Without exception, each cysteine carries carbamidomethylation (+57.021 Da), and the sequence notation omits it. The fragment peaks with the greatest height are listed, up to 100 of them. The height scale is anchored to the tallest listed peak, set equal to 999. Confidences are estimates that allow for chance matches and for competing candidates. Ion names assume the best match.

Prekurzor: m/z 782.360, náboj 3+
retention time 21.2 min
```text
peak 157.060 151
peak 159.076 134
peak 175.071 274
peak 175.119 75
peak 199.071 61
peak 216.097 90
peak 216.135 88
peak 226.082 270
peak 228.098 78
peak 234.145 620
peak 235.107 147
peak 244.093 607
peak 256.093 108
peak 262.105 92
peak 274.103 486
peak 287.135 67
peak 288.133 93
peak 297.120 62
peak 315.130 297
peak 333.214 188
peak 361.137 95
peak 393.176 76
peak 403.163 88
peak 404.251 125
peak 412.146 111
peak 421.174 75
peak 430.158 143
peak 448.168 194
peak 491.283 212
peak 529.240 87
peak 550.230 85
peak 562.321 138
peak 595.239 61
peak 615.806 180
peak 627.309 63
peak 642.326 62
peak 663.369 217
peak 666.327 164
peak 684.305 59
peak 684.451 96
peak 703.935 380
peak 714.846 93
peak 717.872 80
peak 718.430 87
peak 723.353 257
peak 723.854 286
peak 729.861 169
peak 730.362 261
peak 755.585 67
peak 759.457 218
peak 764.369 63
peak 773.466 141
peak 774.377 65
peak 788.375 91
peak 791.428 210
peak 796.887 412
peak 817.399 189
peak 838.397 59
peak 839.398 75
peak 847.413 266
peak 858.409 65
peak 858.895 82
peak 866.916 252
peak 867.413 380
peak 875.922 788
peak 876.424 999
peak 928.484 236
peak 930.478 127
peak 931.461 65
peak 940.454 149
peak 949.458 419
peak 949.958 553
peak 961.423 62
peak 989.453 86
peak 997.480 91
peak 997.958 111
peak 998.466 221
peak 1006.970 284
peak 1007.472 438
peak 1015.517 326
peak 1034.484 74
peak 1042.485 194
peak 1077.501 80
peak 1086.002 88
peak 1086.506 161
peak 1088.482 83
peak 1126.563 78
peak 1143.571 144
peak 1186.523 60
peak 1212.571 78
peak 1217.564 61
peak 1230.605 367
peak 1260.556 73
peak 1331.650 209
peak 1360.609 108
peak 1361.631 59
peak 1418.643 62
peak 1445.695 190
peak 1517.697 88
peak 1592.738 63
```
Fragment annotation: 234.145 [y(2) +SK]; 333.214 [y(3) +V]; 404.251 [y(4) +A]; 491.283 [y(5) +S]; 562.321 [y(6) +A]; 663.369 [y(7) +T]; 791.428 [y(8) +Q]; 928.484 [y(9) +H]; 1015.517 [y(10) +S]; 1143.571 [y(11) +Q]; 1230.605 [y(12) +S]; 615.806 [y(12)^2]; 1331.650 [y(13) +T]; 666.327 [y(13)^2]; 1445.695 [y(14) +N]; 723.353 [y(14)^2]; 796.887 [y(15)^2 +F]; 847.413 [y(16)^2 +T]; 875.922 [y(17)^2 +G]; 949.458 [y(18)^2 +F]; 1006.970 [y(19)^2 +D]; 1042.485 [y(20)^2 +A]; 1086.002 [y(21)^2 +S]; 175.071 [b(2) +SS]; 262.105 [b(3) +S]; 448.168 [b(5) +AD]; 595.239 [b(6) +F]; 216.135 [y(2)-18]; 1126.563 [y(11)-17]; 714.846 [y(14)-17^2]; 788.375 [y(15)-17^2]; 838.397 [y(16)-18^2]; 866.916 [y(17)-18^2]; 867.413 [y(17)-17^2]; 940.454 [y(18)-18^2]; 997.958 [y(19)-18^2]; 998.466 [y(19)-17^2]; 1077.501 [y(21)-17^2]; 157.060 [b(2)-18]; 244.093 [b(3)-18]; 315.130 [b(4)-18]; 430.158 [b(5)-18]; 159.076 [internal SA]; 216.097 [internal NT]; 256.093 [internal SAD-18]; 274.103 [internal SAD]; 361.137 [internal SSAD]; 421.174 [internal SADF]; 723.854 [y(14)^2 iso1]; 876.424 [y(17)^2 iso1]; 949.958 [y(18)^2 iso1]; 1007.472 [y(19)^2 iso1]; 1086.506 [y(21)^2 iso1]
Top candidate: SSSADFGTFNTSQSHQTASAVSK [firm]
Theoretical neutral mass: 2344.0567 Da | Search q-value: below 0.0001 | Protein match: Arf-GAP domain and FG repeat-containing protein 1 (AGFG1, P52594) | Neutral mass: 2344.058 Da | Order taken from the database: S22-K23

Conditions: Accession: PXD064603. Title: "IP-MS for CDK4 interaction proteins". Material from Homo sapiens was analysed. Recorded for this sample: strain: HEK-293T; material: cells; genotype: Flag empty vector; treatment: anti-Flag immunoprecipitation; time: 48 h after transfection; extract: Flag M2-agarose pull-down, SDS-PAGE. Cleavage enzyme: trypsin. Precursors were fragmented using HCD; instrument: Orbitrap Fusion Lumos.